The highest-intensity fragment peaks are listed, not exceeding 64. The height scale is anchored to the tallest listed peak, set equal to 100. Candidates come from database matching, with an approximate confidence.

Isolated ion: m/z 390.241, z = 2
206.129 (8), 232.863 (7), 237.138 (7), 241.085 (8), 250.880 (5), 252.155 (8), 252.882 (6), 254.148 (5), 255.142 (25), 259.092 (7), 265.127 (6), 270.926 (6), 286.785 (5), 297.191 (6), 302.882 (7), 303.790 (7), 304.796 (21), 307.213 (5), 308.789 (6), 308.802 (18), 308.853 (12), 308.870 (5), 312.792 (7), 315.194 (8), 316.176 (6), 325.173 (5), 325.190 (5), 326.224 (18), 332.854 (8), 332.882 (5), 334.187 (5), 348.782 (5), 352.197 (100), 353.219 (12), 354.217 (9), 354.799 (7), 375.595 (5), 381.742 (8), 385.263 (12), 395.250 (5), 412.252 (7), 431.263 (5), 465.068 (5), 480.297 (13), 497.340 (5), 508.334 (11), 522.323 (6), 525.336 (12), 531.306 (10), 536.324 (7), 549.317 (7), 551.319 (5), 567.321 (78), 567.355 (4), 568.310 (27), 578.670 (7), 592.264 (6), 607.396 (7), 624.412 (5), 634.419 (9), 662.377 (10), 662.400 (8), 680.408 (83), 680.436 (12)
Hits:
#1 VLSKPVH: very strong, 99%
Formula: C36H62N10O9 | Calculated monoisotopic mass: 778.4701 Da | Matched intensity: 45% | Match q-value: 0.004 | Measured neutral mass: 778.467 Da | Cleavage: one end was not made by the enzyme | Order not shown by the fragments: none
Labelled peaks:
y2	255.142
y3-H2O	334.187
y3	352.197
int. SKPV	412.252
y4	480.297
a5	497.340
b5	525.336
y5-H2O	549.317
y5	567.321
b6	624.412
y6-H2O	662.400
y6	680.408

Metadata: The sample was sourced from Caulobacter vibrioides NA1000. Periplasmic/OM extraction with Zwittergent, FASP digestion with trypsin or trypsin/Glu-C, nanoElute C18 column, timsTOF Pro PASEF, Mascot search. Experimental condition: strain: NA1000; medium: PYE. Digestion: trypsin. Run on timsTOF Pro.